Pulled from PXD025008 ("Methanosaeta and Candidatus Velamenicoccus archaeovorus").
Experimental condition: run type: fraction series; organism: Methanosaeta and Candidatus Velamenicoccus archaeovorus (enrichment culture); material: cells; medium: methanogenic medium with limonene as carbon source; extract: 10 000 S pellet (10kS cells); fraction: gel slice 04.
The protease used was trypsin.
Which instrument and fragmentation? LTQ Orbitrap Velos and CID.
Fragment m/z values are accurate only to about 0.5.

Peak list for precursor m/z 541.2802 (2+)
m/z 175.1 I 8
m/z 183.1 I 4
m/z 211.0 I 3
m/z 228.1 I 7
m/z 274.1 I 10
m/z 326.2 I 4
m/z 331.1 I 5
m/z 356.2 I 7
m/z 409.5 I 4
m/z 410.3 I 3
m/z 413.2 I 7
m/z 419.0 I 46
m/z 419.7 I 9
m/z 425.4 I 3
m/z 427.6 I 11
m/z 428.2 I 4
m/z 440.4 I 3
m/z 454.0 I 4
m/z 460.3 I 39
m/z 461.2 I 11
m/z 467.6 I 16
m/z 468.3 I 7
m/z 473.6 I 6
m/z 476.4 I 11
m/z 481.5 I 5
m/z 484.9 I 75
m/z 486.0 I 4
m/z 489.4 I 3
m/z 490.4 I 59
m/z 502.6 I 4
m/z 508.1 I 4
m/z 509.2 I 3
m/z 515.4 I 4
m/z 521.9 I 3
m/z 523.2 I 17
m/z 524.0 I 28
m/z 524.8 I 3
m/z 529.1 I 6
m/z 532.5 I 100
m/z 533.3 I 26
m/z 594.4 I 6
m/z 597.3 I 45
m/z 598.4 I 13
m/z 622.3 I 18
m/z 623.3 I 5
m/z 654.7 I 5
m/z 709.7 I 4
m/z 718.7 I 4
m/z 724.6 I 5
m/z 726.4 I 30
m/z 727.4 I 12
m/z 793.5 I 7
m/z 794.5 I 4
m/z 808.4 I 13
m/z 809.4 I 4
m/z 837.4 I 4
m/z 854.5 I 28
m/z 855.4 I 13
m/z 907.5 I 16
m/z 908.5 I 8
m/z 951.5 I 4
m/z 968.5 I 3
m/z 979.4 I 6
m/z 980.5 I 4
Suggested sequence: LNQEHWVR
Confidence: 99%
Chemical formula: C48H72N16O13
Monoisotopic mass: 1080.5465 Da
Explained intensity: 62%
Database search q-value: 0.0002
Observed mass: 1080.546 Da
Stretches of unproven order: none
Fragment matches: {"y1": 175.1, "b2-NH3": 211.0, "b2": 228.1, "y2": 274.1, "b3": 356.2, "y6(2+)": 427.6, "y3": 460.3, "y3 13C": 461.2, "b4-NH3": 468.3, "y7(2+)": 484.9, "p-H2O(2+)": 532.5, "p-NH3(2+)": 533.3, "y4": 597.3, "y4 13C": 598.4, "b5": 622.3, "b5 13C": 623.3, "y5": 726.4, "y5 13C": 727.4, "b6": 808.4, "b6 13C": 809.4, "y6-NH3": 837.4, "y6": 854.5, "y6 13C": 855.4, "b7": 907.5, "b7 13C": 908.5, "y7-NH3": 951.5, "y7": 968.5}